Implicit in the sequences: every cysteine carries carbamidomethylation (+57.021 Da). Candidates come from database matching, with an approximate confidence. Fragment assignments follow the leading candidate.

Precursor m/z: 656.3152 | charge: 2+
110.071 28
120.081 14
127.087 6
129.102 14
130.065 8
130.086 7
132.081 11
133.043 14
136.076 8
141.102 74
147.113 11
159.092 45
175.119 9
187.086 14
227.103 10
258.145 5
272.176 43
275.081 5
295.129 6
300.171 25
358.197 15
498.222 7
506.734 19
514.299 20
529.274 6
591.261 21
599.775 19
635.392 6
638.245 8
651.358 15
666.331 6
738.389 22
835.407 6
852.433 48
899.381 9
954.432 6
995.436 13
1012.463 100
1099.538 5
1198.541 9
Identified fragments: 358.20 y3; 514.30 y4; 651.36 y5; 738.39 y6; 852.43 y7; 1012.46 y8; 506.73 y8 2+; 1198.54 y9; 599.78 y9 2+; 300.17 b2; 954.43 b7; 835.41 y7-NH3; 995.44 y8-NH3; 498.22 y8-NH3 2+; 591.26 y9-NH3 2+; 272.18 a2; 227.10 int(PE); 275.08 int(CN); 110.07 immonium H; 133.04 immonium C(cam); 159.09 immonium W
Assignment: LWCNSHRPEL
Certainty: secure, 99%
Formula: C57H86N18O16S
Monoisotopic mass: 1310.6190 Da
Explained intensity: 68%
Neutral mass: 1310.616 Da

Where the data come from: Species of origin: Homo sapiens. Conditions of this sample: clinical group: histologically normal; time: adult; material: liver; extract: basic reversed-phase peptide fractionation; method: basic reversed-phase fractionation, LTQ Orbitrap Velos; fraction: 23. The spectra were recorded with HCD fragmentation.